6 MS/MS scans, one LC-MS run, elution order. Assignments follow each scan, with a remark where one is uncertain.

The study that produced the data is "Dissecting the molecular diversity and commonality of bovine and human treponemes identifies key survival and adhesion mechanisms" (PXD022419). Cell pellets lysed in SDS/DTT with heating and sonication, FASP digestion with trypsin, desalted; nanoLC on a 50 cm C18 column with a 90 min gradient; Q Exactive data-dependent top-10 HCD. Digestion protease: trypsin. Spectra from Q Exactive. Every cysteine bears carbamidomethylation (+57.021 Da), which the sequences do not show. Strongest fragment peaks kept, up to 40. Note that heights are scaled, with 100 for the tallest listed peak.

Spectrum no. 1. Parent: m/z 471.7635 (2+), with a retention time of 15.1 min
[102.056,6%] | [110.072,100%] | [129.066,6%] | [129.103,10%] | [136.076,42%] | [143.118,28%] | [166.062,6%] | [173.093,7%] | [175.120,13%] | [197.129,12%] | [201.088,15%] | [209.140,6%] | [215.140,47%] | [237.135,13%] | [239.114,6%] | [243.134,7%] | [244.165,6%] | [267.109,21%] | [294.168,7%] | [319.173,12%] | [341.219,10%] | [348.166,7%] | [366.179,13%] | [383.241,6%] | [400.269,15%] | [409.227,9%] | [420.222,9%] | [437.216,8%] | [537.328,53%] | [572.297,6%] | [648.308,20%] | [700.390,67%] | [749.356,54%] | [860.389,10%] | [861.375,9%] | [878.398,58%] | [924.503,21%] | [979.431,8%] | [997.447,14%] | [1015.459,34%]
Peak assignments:
y2: 244.165
y3: 400.269
y4: 537.328
y5: 700.390
b2: 243.134
y1-H2O: 129.103
y3-NH3: 383.241
a1: 102.056
a2: 215.140
HR internal: 294.168
imm H: 110.072
imm Y: 136.076
Proposed peptides:
- EIYHRPK, probability 95%
Monoisotopic mass: 941.5083 Da; Order not shown by the fragments: E1-I2, P6-K7
Probable second peptide in the scan: VAEVHETGGNTGSR (3+), giving y1 175.120, y3 319.173, y4 420.222, y7 648.308, y8 749.356, y9 878.398, y10 1015.459

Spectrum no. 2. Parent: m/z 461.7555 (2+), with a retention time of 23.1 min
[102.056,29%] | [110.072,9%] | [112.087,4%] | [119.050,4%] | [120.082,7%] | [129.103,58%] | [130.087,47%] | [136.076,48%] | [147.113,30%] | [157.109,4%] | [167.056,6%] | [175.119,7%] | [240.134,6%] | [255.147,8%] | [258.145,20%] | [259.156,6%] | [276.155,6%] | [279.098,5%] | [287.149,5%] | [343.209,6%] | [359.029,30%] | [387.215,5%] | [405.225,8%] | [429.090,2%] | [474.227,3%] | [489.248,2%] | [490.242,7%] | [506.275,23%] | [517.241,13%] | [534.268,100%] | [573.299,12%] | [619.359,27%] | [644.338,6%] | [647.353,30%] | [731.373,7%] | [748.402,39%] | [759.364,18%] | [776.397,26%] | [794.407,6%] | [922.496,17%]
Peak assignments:
y1: 147.113
y2: 276.155
b3: 405.225
b4: 534.268
b5: 647.353
b6: 776.397
y1-H2O: 129.103
y1-NH3: 130.087
y2-H2O: 258.145
b2-NH3: 287.149
b3-H2O: 387.215
b4-NH3: 517.241
b6-NH3: 759.364
a4: 506.275
a5: 619.359
a6: 748.402
p: 922.496
imm E: 102.056
imm R-NH3: 112.087
imm F: 120.082
Proposed peptides:
- RFTELEK, probability 98%
Monoisotopic mass: 921.4920 Da; Order not shown by the fragments: R1-T3

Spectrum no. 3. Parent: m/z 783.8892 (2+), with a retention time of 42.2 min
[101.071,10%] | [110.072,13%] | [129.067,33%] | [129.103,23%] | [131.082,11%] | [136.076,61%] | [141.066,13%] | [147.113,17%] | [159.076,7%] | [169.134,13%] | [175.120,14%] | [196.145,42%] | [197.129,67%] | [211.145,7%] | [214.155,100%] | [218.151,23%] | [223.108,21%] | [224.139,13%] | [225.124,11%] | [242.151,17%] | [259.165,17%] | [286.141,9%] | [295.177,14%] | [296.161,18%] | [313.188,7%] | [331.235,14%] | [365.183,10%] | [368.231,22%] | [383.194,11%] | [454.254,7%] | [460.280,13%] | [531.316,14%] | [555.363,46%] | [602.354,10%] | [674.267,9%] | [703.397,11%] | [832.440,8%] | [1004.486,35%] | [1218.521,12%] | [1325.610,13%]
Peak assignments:
y1: 147.113
y2: 218.151
y3: 331.235
y4: 460.280
y5: 531.316
y6: 602.354
y7: 703.397
y8: 832.440
y10: 1004.486
y13: 1325.610
b2: 242.151
b3: 313.188
y1-H2O: 129.103
b2-H2O: 224.139
b2-NH3: 225.124
b3-H2O: 295.177
b3-NH3: 296.161
b4-NH3: 383.194
b12-H2O: 1218.521
a1: 101.071
a2: 214.155
AS-CO internal: 131.082
AS-H2O internal: 141.066
AS internal: 159.076
imm Y: 136.076
Proposed peptides:
- QIASYGDETAAELAK, probability 99%
Monoisotopic mass: 1565.7573 Da; Order not shown by the fragments: Q1-I2, S4-Y5, G6-D7

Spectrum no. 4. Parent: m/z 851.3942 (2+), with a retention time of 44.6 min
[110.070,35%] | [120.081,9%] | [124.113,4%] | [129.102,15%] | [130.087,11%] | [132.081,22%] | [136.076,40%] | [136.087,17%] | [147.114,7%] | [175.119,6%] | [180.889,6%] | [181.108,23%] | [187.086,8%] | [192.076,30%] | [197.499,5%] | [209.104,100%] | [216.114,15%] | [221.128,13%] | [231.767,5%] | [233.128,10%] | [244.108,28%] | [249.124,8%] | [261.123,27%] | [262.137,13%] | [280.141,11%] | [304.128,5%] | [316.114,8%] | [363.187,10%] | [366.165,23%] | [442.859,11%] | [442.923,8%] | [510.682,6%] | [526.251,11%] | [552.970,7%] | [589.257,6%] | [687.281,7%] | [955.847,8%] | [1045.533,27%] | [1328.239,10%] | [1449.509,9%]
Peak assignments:
y1: 147.114
y2: 262.137
y3: 363.187
y4: 526.251
b2: 209.104
b3: 280.141
b6: 687.281
y1-H2O: 129.102
y1-NH3: 130.087
a2: 181.108
ADE internal: 316.114
imm H: 110.070
imm Y: 136.076
Proposed peptides:
- AHADEYVYNLYTDK, probability 99%
Monoisotopic mass: 1700.7682 Da; Order not shown by the fragments: A1-H2, D4-Y6, V7-L10

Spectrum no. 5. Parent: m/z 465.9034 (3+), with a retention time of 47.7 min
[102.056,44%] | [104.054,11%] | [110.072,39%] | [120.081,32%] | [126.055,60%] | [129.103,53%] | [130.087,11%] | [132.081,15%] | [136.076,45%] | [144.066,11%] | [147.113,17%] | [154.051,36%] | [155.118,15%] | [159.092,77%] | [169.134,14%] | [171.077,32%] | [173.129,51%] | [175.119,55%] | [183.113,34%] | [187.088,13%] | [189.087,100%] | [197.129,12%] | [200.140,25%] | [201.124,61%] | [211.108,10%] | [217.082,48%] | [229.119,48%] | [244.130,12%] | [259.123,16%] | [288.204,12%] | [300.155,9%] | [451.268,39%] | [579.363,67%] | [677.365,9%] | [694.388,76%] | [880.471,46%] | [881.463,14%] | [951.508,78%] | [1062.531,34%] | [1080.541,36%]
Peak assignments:
y1: 175.119
y2: 288.204
y3: 451.268
y4: 579.363
y5: 694.388
y6: 880.471
y7: 951.508
y8: 1080.541
b2: 217.082
y5-NH3: 677.365
y8-H2O: 1062.531
a2: 189.087
EV-CO internal: 201.124
EV-H2O internal: 211.108
EV internal: 229.119
DK internal: 244.130
VEA internal: 300.155
imm E: 102.056
imm Y: 136.076
imm W: 159.092
Proposed peptides:
- SEVEAWDKYIR, probability 99%
Monoisotopic mass: 1394.6830 Da; Order not shown by the fragments: S1-E2

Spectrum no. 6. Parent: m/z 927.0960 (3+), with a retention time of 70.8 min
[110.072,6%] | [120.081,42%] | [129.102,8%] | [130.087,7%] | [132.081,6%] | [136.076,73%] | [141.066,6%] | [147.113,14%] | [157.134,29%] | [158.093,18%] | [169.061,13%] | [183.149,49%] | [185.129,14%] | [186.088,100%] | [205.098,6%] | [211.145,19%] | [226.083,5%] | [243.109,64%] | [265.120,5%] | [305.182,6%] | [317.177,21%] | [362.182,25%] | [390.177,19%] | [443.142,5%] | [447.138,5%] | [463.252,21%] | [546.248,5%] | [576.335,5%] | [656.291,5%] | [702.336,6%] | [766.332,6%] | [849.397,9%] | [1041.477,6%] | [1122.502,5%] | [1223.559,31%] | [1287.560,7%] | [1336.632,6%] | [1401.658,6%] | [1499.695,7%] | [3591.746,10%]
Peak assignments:
y1: 147.113
y3: 305.182
y5: 463.252
y6: 576.335
b2: 185.129
y1-H2O: 129.102
y1-NH3: 130.087
a2: 157.134
ESDD internal: 447.138
imm Y: 136.076
Proposed peptides:
- AIESDDPIIGYYTWDGDEYISASAK, probability 60%
- NAGFVPITNDDAYITCLFGYHM(+15.99)SR at M+1, probability 20%